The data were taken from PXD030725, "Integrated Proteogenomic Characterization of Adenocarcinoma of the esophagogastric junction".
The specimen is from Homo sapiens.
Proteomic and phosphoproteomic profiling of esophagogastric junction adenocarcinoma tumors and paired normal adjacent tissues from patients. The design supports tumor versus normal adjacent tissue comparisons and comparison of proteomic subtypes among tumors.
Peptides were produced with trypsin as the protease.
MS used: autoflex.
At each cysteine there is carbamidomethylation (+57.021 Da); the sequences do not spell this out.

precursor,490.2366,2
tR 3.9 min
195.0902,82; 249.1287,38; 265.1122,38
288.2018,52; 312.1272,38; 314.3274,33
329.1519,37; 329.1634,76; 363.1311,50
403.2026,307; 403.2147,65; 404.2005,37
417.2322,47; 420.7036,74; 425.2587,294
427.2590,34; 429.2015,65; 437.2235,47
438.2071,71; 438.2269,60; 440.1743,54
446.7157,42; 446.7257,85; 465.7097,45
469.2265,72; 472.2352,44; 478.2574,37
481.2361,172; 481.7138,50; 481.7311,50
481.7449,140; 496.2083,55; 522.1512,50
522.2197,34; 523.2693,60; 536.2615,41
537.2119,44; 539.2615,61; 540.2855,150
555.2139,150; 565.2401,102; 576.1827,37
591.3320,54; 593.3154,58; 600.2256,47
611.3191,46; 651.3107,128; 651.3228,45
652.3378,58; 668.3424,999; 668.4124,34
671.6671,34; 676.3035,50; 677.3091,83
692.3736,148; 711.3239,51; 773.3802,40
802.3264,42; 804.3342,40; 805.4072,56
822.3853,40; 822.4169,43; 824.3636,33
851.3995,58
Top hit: SSHQDHLR
Chance of being right: 0.99
Modified residues: none
Monoisotopic mass: 978.4631 Da
Mass error: -4.6 ppm
Intensity explained: 49%
Backbone bonds with an ion: 6 of 7
From protein: Protein PAT1 homolog 1 (PATL1, Q86TB9)
Species: Homo sapiens
Neutral mass: 978.459 Da
Residues whose order the peaks leave open: L7-R8
Assigned peaks: 288.2018 [y2], 312.1272 [b3], 403.2026 [y6²⁺], 425.2587 [y3], 438.2071 [y7-NH3²⁺], 446.7257 [y7²⁺], 481.2361 [p-H2O²⁺], 481.7311 [p-NH3²⁺], 523.2693 [y4-NH3], 537.2119 [b5-H2O], 540.2855 [y4], 555.2139 [b5], 651.3228 [y5-NH3], 668.3424 [y5], 805.4072 [y6]